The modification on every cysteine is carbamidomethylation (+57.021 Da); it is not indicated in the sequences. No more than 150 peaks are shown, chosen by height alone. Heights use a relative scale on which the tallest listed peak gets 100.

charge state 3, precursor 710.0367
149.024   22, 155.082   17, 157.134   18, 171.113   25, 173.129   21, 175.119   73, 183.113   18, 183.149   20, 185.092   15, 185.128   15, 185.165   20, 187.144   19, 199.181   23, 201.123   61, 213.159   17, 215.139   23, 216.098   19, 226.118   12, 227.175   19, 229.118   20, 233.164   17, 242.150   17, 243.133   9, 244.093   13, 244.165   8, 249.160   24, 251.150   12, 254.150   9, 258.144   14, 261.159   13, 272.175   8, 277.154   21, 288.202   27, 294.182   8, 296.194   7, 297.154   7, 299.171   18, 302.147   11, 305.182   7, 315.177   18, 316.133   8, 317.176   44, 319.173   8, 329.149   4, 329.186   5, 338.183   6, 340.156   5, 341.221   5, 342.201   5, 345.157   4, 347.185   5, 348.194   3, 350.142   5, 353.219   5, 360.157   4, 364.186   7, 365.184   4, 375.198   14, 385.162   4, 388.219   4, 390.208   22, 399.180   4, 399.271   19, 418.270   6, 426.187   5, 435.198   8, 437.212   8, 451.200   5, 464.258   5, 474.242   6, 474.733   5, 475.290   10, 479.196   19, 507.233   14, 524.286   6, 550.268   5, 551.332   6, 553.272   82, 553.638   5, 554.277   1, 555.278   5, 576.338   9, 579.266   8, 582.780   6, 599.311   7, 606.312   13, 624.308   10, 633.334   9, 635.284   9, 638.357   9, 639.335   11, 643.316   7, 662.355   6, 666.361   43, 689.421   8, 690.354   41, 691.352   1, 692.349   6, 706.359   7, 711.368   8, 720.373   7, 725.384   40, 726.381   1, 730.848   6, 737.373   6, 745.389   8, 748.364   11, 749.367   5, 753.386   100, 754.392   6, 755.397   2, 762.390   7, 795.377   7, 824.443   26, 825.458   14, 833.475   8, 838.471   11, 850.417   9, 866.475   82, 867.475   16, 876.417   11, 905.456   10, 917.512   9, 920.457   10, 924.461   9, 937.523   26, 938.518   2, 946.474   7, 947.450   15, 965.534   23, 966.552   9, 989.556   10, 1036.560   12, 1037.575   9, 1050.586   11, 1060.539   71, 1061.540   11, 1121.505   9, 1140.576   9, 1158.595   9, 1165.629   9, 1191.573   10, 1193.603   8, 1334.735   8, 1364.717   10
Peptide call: YRN(deam)GVVLAADMLVSYGSLAK
Probability correct: 80%
Close rivals: none close
Peak annotations: y4 (418.270); y5 (475.290); y6 (638.357); y7 (725.384); y8 (824.443); y9 (937.523); b3 (435.198); b6 (690.354); b10 (1060.539); b11 (1191.573); y2-NH3 (201.123); y17-H2O++ (838.471); b9-H2O++ (464.258); b14-NH3++ (737.373); a6 (662.355); b6 13C (691.352); y7 13C (726.381); b10 13C (1061.540)

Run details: Taxonomy: Schistosoma mansoni. Sample details: material: male head; time: adult, 45 days after mouse infection; sex: male. Protein digestion was performed with trypsin.